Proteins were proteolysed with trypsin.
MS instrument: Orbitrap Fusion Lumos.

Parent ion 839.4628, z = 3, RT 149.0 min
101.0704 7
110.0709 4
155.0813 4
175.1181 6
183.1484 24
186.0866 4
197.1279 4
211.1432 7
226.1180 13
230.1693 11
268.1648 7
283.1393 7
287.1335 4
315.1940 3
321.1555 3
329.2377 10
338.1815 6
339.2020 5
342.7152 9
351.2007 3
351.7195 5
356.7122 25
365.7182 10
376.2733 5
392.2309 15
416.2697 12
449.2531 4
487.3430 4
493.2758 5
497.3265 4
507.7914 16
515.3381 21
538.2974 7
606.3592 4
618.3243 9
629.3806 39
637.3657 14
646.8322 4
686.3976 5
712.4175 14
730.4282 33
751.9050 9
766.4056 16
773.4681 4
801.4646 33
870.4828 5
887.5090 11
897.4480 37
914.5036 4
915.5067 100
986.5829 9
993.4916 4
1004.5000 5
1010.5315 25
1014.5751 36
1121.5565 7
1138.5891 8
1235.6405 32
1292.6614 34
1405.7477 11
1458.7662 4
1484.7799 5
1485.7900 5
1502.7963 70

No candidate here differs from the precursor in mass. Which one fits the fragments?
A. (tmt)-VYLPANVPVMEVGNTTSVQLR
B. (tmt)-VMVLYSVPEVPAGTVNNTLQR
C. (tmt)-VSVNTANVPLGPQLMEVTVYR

C
Count the b and y ions that match: 7 for A, 3 for B and 23 for C.

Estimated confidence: 0.99
Annotation: 175.1181 y1; 338.1815 y2; 538.2974 y4; 637.3657 y5; 766.4056 y6; 897.4480 y7; 1010.5315 y8; 1138.5891 y9; 1235.6405 y10; 618.3243 y10^2; 1292.6614 y11; 646.8322 y11^2; 1405.7477 y12; 1502.7963 y13; 751.9050 y13^2; 329.2377 b1; 416.2697 b2; 515.3381 b3; 629.3806 b4; 730.4282 b5; 801.4646 b6; 915.5067 b7; 1014.5751 b8; 321.1555 y2-17; 1121.5565 y9-17; 1484.7799 y13-18; 497.3265 b3-18; 712.4175 b5-18; 487.3430 a3; 773.4681 a6; 887.5090 a7; 986.5829 a8; 155.0813 int(GP); 183.1484 int(PL-28); 186.0866 int(AN); 197.1279 int(VP); 211.1432 int(PL); 226.1180 int(PQ); 268.1648 int(PLG); 283.1393 int(GPQ); 287.1335 int(NTA); 339.2020 int(PQL); 493.2758 int(PLGPQ); 606.3592 int(PLGPQL); 101.0704 Imm-Q; 230.1693 whole tag; 1485.7900 y13-18+i